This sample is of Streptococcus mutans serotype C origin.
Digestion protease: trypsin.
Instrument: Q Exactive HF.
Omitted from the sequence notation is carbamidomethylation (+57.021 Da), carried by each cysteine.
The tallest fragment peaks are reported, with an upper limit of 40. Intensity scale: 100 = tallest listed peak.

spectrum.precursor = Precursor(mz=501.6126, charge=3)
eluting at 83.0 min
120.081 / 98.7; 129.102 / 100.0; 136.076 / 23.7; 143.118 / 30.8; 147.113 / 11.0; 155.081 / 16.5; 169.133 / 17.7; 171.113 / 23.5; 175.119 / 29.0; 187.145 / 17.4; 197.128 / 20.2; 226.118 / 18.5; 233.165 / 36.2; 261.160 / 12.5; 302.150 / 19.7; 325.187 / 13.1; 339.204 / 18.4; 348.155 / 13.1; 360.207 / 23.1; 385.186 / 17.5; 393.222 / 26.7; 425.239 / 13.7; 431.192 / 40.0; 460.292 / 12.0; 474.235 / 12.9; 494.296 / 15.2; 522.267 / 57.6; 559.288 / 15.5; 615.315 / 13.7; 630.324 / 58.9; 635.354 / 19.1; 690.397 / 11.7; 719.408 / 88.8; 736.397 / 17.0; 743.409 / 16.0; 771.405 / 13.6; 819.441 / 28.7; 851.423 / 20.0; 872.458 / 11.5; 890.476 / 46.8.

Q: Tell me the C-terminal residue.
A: Arginine (R).

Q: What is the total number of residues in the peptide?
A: Residue count: 13.

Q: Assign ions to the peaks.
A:
F immonium	120.081
y1	175.119
a2	187.145
b2-H2O	197.128
b3-H2O	325.187
EFA internal	348.155
y3	393.222
PVID internal	425.239
y4	522.267
y5	635.354
y6	736.397
y7	851.423

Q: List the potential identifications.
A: ITQPVIDTLEFAR
Match probability: 0.99
Could also be: -